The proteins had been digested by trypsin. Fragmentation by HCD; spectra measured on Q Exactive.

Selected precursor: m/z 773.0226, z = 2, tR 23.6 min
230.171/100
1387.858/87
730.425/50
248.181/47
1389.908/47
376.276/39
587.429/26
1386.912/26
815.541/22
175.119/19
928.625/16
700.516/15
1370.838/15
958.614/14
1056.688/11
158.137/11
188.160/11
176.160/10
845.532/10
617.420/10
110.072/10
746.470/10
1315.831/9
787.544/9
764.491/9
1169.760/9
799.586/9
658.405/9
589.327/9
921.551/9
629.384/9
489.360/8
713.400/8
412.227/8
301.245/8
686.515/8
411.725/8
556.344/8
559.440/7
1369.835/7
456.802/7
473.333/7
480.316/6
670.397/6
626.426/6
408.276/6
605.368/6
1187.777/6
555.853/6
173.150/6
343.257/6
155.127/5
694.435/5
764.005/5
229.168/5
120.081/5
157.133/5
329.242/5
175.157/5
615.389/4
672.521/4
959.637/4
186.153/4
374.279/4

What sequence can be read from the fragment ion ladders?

The precursor's neutral mass is 1544.031 Da, given m/z 773.0226 and charge 2+.

For the y series, read from the C-terminus and start from water plus a proton (19.018):
y1 376.276: +357.258 = K(+229.16)
y2 489.360: +113.084 = L/I
y3 617.420: +128.060 = Q
y4 746.470: +129.050 = E
y5 845.532: +99.062 = V
y6 958.614: +113.082 = L/I
Subtract the last y ion from the whole peptide (MH+): 586.42 = K(+229.16) with the terminal +229.16

We read the b series from the N-terminus, starting from a proton (1.007):
b1 587.429: +586.422 = K(+229.16) with the terminal +229.16
b2 700.516: +113.087 = L/I
b3 799.586: +99.070 = V
b4 928.625: +129.039 = E
b5 1056.688: +128.063 = Q
b6 1169.760: +113.072 = L/I
From the final b ion to the full peptide (MH+, water subtracted): 357.27 = K(+229.16)

(+229.16)-K(+229.16)LVEQLK(+229.16) is the matched peptide, and its calculated mass is 1544.027 Da. The masses do not tell L from I, so that choice is not read from the ladders.

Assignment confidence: 99%
Assignments:
230.17,tag ion
376.28,y1
587.43,b1
928.63,b4
700.52,b2
958.61,y6
1056.69,b5
845.53,y5
617.42,y3
746.47,y4
1169.76,b6
799.59,b3
489.36,y2
559.44,a1
672.52,a2